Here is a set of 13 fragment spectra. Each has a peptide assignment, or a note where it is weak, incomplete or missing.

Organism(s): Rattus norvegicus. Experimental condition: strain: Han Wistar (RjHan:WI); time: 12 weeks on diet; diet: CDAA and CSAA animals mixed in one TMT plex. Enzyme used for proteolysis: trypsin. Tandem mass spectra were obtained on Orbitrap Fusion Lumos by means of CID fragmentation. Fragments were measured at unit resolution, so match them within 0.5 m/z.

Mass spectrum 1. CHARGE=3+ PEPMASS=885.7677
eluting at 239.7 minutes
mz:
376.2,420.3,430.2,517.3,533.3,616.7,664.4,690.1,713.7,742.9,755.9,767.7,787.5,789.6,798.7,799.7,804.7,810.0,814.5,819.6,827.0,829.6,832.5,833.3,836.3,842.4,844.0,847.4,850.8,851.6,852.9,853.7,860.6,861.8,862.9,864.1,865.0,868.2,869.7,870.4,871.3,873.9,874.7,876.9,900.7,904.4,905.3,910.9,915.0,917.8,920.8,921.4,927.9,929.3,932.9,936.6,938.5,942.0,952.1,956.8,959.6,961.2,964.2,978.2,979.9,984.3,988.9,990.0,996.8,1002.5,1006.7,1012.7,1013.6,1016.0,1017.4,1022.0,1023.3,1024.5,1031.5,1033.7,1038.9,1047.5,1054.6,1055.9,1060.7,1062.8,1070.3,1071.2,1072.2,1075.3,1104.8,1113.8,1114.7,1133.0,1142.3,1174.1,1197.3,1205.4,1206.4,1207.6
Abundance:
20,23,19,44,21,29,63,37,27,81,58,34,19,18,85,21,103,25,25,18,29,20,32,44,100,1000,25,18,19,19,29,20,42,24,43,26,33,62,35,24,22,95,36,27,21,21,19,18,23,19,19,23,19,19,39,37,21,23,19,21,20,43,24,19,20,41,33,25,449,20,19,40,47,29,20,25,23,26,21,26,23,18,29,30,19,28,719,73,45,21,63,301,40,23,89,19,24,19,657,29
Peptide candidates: no peptide assigned

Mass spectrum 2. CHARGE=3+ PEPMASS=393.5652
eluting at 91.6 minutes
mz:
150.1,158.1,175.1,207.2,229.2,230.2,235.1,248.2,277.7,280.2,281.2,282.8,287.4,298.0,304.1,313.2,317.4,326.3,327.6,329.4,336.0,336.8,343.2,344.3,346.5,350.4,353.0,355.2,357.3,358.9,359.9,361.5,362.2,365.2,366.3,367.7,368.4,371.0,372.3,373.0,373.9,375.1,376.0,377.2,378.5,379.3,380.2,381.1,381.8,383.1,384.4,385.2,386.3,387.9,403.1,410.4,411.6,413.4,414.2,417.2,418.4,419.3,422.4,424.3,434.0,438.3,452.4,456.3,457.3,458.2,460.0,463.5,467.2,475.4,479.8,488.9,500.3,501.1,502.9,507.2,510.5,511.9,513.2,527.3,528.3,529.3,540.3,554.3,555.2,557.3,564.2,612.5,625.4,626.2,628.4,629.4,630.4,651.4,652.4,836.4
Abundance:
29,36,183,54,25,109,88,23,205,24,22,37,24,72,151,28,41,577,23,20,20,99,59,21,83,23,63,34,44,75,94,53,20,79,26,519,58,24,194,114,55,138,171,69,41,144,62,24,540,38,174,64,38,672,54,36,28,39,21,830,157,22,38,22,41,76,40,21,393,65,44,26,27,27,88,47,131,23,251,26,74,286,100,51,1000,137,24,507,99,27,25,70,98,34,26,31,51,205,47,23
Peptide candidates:
- (tmt)-INAPHLER, probability 0.99
Modifications: a TMT 6/10/11-plex tag on the N-terminus
Labelled peaks:
528.3 → b3
417.2 → y3
387.9 → precursor-H2O³⁺
326.3 → y5²⁺
381.8 → b5²⁺
554.3 → y4
457.3 → b2
502.9 → b7²⁺
277.7 → y4²⁺
651.4 → y5
175.1 → y1
418.4 → y3 13C
304.1 → y2
529.3 → b3 13C
500.3 → a3
555.2 → y4 13C
625.4 → b4
458.2 → b2 13C
343.2 → b1
652.4 → y5 13C
626.2 → b4 13C
836.4 → y7

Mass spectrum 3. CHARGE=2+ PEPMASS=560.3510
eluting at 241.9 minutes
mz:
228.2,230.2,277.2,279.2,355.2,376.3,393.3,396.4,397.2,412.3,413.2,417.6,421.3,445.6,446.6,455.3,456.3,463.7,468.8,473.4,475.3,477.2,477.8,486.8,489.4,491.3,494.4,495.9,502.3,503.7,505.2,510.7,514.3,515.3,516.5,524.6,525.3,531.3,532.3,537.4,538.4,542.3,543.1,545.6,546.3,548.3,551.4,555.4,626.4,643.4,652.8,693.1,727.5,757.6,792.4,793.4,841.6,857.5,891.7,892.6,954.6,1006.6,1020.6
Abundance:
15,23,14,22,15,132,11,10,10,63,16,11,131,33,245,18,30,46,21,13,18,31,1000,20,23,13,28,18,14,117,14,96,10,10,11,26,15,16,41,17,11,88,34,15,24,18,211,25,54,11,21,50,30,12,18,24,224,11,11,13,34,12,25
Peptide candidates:
- (tmt)-ILVATNLF, probability 0.99
Modifications: a TMT 6/10/11-plex tag on the N-terminus
Labelled peaks:
841.6 → b6
551.4 → precursor-H2O²⁺
376.3 → y3-NH3
626.4 → b4
954.6 → b7
477.2 → y4-NH3
727.5 → b5
456.3 → b2
494.4 → y4
555.4 → b3
279.2 → y2

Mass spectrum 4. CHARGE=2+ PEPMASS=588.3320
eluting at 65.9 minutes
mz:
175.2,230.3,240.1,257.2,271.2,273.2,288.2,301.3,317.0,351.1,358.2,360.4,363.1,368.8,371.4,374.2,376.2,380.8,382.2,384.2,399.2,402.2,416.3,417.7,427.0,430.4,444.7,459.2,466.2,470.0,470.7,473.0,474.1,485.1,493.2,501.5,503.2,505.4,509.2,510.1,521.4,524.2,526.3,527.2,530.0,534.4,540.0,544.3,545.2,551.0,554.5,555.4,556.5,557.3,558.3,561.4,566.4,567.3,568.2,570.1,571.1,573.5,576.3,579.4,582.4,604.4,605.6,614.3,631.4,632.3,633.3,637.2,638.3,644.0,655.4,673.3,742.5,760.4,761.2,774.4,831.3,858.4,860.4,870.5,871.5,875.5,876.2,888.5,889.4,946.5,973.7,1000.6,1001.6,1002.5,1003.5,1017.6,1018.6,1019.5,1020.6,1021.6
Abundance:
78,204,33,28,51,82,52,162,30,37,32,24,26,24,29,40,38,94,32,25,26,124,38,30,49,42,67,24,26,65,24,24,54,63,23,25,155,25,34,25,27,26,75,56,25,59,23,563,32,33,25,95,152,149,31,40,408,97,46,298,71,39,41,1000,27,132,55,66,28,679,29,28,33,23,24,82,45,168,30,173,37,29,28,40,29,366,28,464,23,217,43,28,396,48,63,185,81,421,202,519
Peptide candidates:
- (tmt)-ATTEQQLR, probability 0.99
Modifications: a TMT 6/10/11-plex tag on the N-terminus
Labelled peaks:
579.4 → precursor-H2O²⁺
632.3 → b4
544.3 → y4
888.5 → b6
1001.6 → b7
875.5 → y7
774.4 → y6
760.4 → b5
301.3 → b1
503.2 → b3
604.4 → a4
402.2 → b2
273.2 → a1
673.3 → y5
175.2 → y1
614.3 → b4-H2O
288.2 → y2
271.2 → y2-NH3
1002.5 → b7 13C
742.5 → b5-H2O
374.2 → a2
416.3 → y3
545.2 → y4 13C
633.3 → b4 13C
858.4 → y7-NH3
384.2 → b2-H2O
655.4 → y5-H2O
889.4 → b6 13C

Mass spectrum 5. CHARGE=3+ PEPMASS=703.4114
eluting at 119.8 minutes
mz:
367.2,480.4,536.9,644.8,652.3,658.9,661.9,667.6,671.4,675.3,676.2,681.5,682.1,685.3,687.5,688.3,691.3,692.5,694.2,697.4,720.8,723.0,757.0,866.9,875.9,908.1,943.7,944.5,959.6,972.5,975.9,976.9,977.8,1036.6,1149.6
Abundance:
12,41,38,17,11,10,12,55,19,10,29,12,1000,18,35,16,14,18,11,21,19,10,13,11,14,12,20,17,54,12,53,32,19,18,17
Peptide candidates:
- (tmt)-SLGSM(ox)VSEIPEK(tmt)K(tmt), probability 0.90
Modifications: a TMT 6/10/11-plex tag on the N-terminus, oxidation on M5, a TMT 6/10/11-plex tag on K12 and a TMT 6/10/11-plex tag on K13
Labelled peaks:
959.6 → y4
480.4 → y4²⁺
536.9 → y5²⁺
697.4 → precursor-H2O³⁺

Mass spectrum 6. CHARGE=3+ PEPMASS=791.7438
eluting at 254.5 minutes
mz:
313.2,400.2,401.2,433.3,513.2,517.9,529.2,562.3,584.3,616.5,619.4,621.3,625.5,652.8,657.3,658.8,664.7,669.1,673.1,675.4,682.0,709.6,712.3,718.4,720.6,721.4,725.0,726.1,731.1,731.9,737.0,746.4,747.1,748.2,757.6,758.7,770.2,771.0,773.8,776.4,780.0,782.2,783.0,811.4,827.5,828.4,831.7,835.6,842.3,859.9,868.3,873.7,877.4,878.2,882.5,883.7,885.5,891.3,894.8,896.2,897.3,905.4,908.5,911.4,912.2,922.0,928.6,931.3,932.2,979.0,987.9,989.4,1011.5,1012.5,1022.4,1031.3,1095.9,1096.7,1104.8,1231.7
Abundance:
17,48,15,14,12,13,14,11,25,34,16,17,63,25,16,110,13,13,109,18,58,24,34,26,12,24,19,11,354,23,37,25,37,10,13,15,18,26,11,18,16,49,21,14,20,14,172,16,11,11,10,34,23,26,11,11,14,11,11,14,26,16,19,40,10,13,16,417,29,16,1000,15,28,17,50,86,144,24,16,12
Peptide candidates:
- (tmt)-GIGTVTFEQSIEAVQAISM(ox)F, probability 0.90
Modifications: a TMT 6/10/11-plex tag on the N-terminus and oxidation on M19
Labelled peaks:
987.9 → b17²⁺
931.3 → b16²⁺
831.7 → b14²⁺
1095.9 → b19-H2O²⁺
673.1 → b11-H2O²⁺
1031.3 → b18²⁺
625.5 → b10²⁺
682.0 → b11²⁺
782.2 → b13²⁺
616.5 → b10-H2O²⁺
712.3 → y6
1011.5 → y9
584.3 → y5
746.4 → b12²⁺
1012.5 → y9 13C

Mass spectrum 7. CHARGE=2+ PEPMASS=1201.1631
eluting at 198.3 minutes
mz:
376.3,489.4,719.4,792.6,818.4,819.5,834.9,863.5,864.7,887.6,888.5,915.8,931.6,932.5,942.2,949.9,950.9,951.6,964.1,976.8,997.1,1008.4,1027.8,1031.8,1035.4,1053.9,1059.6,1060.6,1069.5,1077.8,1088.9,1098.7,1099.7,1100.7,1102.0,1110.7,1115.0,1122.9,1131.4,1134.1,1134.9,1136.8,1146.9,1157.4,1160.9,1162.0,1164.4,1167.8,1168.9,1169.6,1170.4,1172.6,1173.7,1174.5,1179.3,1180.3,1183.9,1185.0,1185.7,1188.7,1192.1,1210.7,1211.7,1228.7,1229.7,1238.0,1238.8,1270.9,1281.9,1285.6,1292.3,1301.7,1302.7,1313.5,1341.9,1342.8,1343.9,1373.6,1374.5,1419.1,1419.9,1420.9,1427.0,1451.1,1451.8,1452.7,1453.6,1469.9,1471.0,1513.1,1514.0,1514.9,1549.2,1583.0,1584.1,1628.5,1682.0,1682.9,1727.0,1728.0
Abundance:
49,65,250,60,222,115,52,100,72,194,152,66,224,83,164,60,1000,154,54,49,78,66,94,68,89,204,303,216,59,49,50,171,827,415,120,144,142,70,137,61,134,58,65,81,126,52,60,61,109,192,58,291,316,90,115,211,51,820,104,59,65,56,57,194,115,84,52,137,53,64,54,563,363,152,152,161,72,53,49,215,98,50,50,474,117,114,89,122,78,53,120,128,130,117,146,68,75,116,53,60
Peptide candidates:
- (tmt)-IC(cam)SEVLQLEPDNVNALK(tmt) isolated at M+1, probability 0.99
Modifications: a TMT 6/10/11-plex tag on the N-terminus, carbamidomethylation on C2 and a TMT 6/10/11-plex tag on K17
Labelled peaks:
1099.7 → y8
1301.7 → b9
1100.7 → y8 13C
1302.7 → b9 13C
1059.6 → b7
1172.6 → b8
719.4 → b4
931.6 → b6
818.4 → b5
1060.6 → b7 13C
887.6 → y6
1228.7 → y9
1341.9 → y10
1469.9 → y11
1583.0 → y12
819.5 → b5 13C
1229.7 → y9 13C
932.5 → b6 13C
1471.0 → y11 13C
1682.0 → y13
489.4 → y2
1728.0 → b13 13C
1211.7 → y9-NH3
1210.7 → y9-H2O
1727.0 → b13
376.3 → y1

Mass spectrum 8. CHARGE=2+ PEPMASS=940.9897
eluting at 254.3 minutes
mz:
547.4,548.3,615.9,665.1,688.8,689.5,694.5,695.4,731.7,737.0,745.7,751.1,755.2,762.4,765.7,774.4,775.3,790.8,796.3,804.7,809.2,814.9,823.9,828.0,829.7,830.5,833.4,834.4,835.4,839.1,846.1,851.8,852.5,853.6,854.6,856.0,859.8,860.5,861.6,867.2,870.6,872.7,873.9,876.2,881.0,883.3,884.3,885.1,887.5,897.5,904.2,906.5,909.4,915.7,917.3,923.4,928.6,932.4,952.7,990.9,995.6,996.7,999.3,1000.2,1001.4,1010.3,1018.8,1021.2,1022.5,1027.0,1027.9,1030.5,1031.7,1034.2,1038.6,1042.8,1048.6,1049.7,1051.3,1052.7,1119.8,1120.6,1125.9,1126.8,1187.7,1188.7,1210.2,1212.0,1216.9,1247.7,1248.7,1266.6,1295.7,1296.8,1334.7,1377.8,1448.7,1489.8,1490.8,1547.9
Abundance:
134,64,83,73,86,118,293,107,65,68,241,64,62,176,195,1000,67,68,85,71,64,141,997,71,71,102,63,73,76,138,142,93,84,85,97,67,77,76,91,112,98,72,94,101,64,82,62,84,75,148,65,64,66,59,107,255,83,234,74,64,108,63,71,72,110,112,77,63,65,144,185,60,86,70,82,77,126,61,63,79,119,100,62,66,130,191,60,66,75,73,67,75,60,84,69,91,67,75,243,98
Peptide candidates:
- (tmt)-GFLFGPSLAQELGVGC(cam), probability 0.85
Modifications: a TMT 6/10/11-plex tag on the N-terminus and carbamidomethylation on C16
Labelled peaks:
694.5 → b4
762.4 → y7
547.4 → b3
1187.7 → y12
1048.6 → b8
1119.8 → b9
695.4 → b4 13C
830.5 → b6-H2O
1120.6 → b9 13C
1489.8 → b12
1247.7 → b10
1334.7 → y13
1248.7 → b10 13C
548.3 → b3 13C
833.4 → y8
1049.7 → b8 13C
1030.5 → b8-H2O

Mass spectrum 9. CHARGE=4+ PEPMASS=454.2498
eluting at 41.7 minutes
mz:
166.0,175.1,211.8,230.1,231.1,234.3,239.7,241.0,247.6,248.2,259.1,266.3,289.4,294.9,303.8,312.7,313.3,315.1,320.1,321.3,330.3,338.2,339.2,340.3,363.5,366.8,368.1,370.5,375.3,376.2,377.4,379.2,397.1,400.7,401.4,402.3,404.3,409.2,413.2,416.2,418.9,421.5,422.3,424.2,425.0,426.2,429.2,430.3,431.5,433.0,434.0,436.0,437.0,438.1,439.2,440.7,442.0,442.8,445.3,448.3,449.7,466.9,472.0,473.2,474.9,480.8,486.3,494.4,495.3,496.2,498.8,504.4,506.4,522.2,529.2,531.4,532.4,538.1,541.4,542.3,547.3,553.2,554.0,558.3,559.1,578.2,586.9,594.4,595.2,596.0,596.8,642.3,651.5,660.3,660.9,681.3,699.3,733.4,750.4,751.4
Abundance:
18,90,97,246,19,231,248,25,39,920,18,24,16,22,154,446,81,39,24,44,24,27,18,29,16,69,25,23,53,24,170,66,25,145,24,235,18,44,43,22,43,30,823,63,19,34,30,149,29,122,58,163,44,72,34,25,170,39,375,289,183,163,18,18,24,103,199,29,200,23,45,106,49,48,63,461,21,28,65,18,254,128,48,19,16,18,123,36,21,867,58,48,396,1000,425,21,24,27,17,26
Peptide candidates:
- K(tmt)HEEEEAK(tmt)AER, probability 0.95
Modifications: a TMT 6/10/11-plex tag on K1 and a TMT 6/10/11-plex tag on K8
Labelled peaks:
660.3 → y9²⁺
248.2 → b2²⁺
596.0 → y8²⁺
531.4 → y7²⁺
312.7 → b3²⁺
402.3 → y5²⁺
495.3 → b2
377.4 → b4²⁺
442.0 → b5²⁺
466.9 → y6²⁺
586.9 → y8-H2O²⁺
433.0 → b5-H2O²⁺
175.1 → y1
375.3 → y3
496.2 → b2 13C

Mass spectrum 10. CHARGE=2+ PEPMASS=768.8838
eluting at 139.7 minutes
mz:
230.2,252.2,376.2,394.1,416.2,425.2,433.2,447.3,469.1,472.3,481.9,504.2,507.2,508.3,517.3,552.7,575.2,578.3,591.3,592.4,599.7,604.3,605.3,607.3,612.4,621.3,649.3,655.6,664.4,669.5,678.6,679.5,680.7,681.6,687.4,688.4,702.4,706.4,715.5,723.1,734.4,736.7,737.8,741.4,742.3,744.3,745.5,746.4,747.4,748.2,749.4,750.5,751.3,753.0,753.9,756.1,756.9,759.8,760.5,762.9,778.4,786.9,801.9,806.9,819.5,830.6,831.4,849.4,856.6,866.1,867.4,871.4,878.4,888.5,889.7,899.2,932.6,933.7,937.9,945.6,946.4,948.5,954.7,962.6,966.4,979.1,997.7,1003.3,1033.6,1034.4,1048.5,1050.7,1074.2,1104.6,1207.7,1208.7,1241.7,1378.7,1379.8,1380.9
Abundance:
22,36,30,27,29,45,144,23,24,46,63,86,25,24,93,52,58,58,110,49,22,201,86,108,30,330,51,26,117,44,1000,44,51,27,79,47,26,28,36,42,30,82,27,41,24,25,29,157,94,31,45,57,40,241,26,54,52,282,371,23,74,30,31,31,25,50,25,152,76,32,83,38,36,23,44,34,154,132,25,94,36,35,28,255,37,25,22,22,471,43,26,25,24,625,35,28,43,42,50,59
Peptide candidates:
- (tmt)-SNFAEALAAHNY, probability 0.99
Modifications: a TMT 6/10/11-plex tag on the N-terminus
Labelled peaks:
678.6 → b11²⁺
1104.6 → b9
1033.6 → b8
621.3 → b10²⁺ or a4
759.8 → precursor-H2O²⁺
962.6 → b7
849.4 → b6
433.2 → y3
945.6 → b7-NH3
504.2 → y4
778.4 → b5
578.3 → b3
750.5 → a5
649.3 → b4
1241.7 → b10
1034.4 → b8 13C
741.4 → y7-H2O
871.4 → y8-NH3
946.4 → b7-NH3 13C
416.2 → y3-NH3
888.5 → y8

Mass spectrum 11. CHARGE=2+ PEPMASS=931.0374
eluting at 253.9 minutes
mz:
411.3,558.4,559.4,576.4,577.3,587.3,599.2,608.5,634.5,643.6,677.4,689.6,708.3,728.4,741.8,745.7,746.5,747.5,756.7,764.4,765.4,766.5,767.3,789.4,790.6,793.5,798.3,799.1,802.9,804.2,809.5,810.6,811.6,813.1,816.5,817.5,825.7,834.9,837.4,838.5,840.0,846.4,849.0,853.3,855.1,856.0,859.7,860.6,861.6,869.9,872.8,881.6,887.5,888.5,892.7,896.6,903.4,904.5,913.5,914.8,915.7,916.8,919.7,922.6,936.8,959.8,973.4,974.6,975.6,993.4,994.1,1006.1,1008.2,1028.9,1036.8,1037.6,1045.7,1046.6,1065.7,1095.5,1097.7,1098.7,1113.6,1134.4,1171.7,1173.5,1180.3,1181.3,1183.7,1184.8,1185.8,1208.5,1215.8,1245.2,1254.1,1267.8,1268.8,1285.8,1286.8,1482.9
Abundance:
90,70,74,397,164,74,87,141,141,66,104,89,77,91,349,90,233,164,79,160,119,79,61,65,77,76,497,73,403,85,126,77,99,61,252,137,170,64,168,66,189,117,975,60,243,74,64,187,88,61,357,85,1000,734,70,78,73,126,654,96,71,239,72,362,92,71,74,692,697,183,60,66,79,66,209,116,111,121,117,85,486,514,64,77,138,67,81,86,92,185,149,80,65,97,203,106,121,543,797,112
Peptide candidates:
- (tmt)-LMITGAAPISTPVLTF, probability 0.99
Modifications: a TMT 6/10/11-plex tag on the N-terminus
Labelled peaks:
887.5 → b7
888.5 → b7 13C
974.6 → y9
1285.8 → b11
1097.7 → b9
576.4 → y5
816.5 → b6
1184.8 → b10
577.3 → y5 13C
764.4 → y7
1185.8 → b10 13C
817.5 → b6 13C
1045.7 → y10
1267.8 → b11-H2O
677.4 → y6
587.3 → b3
558.4 → y5-H2O
1173.5 → y12

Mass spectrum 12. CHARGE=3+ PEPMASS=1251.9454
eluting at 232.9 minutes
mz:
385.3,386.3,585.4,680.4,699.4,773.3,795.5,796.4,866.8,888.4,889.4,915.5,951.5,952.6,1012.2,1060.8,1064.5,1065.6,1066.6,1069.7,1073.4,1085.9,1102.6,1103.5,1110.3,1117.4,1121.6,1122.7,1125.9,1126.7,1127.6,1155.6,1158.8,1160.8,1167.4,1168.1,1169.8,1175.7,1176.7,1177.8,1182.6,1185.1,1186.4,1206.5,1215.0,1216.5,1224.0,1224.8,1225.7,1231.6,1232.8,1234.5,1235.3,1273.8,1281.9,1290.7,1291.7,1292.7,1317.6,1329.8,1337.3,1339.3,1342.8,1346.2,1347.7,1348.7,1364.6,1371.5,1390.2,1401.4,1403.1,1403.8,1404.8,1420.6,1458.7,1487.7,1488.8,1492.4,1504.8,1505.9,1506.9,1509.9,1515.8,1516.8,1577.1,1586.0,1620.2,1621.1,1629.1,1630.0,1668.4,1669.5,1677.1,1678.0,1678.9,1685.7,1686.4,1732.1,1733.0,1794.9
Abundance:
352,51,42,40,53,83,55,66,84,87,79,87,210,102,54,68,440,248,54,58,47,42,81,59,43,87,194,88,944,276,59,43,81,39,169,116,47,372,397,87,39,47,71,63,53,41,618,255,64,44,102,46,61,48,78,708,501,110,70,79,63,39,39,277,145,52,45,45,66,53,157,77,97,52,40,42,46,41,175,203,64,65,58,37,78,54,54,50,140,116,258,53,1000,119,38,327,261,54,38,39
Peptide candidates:
- (tmt)-TVSYN(deam)GVLGPEC(cam)GTEDINLTLDPYSENSIPLR, probability 0.95
Modifications: a TMT 6/10/11-plex tag on the N-terminus, deamidation on N5 and carbamidomethylation on C12
Labelled peaks:
1125.9 → b19²⁺
1290.7 → y11
1291.7 → y11 13C
1064.5 → b8
1175.7 → y10
385.3 → y3
1685.7 → b29²⁺
1065.6 → b8 13C
951.5 → b7
1505.9 → y13 13C
1121.6 → b9
1504.8 → y13
1347.7 → b11
1629.1 → b28²⁺
952.6 → b7 13C
1232.8 → b21²⁺
1122.7 → b9 13C
915.5 → y8
1403.8 → y12
795.5 → b5
699.4 → y6
1348.7 → b11 13C
386.3 → y3 13C
1488.8 → y13-NH3 13C
585.4 → y5
1487.7 → y13-NH3
680.4 → b4
1794.9 → b15

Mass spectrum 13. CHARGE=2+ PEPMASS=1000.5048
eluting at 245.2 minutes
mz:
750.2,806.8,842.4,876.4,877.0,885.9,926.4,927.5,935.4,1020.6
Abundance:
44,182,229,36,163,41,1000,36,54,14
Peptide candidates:
- (tmt)-YAVDDVQYADEIASVL, probability 0.60
Labelled peaks:
1020.6 → b7